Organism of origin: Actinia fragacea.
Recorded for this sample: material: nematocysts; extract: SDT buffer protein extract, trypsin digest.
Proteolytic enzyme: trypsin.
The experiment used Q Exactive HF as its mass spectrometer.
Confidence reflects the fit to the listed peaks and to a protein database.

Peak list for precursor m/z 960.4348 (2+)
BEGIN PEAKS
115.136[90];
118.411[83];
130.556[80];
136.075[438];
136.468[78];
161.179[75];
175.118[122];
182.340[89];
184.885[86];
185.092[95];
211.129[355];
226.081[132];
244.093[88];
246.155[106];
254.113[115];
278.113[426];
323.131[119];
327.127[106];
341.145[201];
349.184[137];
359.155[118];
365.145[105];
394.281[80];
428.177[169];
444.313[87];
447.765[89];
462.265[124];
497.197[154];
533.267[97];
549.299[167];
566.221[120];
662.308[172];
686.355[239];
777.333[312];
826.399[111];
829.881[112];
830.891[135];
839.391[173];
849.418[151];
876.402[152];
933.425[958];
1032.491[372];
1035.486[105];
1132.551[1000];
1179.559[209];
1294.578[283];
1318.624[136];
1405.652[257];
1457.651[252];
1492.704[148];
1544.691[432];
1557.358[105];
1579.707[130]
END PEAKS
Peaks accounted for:
136.075 imm(Y)
175.118 y(1)
226.081 b(2)-H2O
244.093 b(2)
323.131 b(3)-H2O
341.145 b(3)
359.155 internal PSSS
428.177 b(4)
462.265 y(4)
497.197 b(5)-H2O
549.299 y(5)
686.355 y(6)
849.418 y(7)
1035.486 y(8)
1132.551 y(9)
1318.624 y(10)
1405.652 y(11)
1492.704 y(12)
1579.707 y(13)
Best match: [+42.0106]-SNPSSSWPWYHSSLSR
ID confidence: 0.99
PTMs: acetylation on the N-terminus
Formula: C86H118N24O27
Error: -2.5 ppm
Matched intensity: 39%
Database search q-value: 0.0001
From protein: Crk-like protein isoform X1 (LOC116308624, A0A6P8J5J2)
Observed mass: 1918.855 Da
Order not fixed by the main ion series: S1-N2, S13-S15